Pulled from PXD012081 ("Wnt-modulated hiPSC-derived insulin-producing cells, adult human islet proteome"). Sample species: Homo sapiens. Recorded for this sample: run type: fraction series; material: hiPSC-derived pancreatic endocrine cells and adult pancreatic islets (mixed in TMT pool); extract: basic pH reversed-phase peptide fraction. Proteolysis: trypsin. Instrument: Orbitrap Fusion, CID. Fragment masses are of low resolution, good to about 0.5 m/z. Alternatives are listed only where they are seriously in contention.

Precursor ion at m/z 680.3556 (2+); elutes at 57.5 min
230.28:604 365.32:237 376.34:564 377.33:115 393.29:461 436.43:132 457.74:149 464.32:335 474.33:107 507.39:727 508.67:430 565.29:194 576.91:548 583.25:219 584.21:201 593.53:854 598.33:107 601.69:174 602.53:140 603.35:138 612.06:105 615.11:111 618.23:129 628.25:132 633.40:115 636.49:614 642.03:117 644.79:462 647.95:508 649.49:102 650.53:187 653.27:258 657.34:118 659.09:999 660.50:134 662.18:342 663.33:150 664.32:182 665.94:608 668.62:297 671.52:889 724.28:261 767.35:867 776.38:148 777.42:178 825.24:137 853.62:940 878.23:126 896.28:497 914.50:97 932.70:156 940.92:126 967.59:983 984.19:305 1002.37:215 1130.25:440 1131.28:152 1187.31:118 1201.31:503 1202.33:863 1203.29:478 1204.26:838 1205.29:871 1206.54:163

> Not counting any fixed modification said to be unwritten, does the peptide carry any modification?
Yes, the peptide is modified: a TMT 6/10/11-plex tag on the N-terminus and a TMT 6/10/11-plex tag on K7.

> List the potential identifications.
#1 (+229.16)-YAEMEMK(+229.16), high

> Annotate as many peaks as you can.
a(1) 365.32, y(1) 376.34, y(1) M+1 377.33, b(1) 393.29, a(2) 436.43, b(2) 464.32, y(2) 507.39, a(3) 565.29, b(3) 593.53, y(3) 636.49, prec-H2O^2 671.52, b(4) 724.28, y(4) 767.35, b(5) 853.62, y(5) 896.28, y(6) 967.59

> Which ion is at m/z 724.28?
The peak at m/z 724.28 comes from b(4), that is, the first 4 residues (YAEM), charge 1+.

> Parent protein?
Crooked neck-like protein 1 (CRNKL1, Q9BZJ0), residues 282 to 288.

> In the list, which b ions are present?
b1, b2, b3, b4 and b5.

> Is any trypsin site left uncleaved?
Count: 0.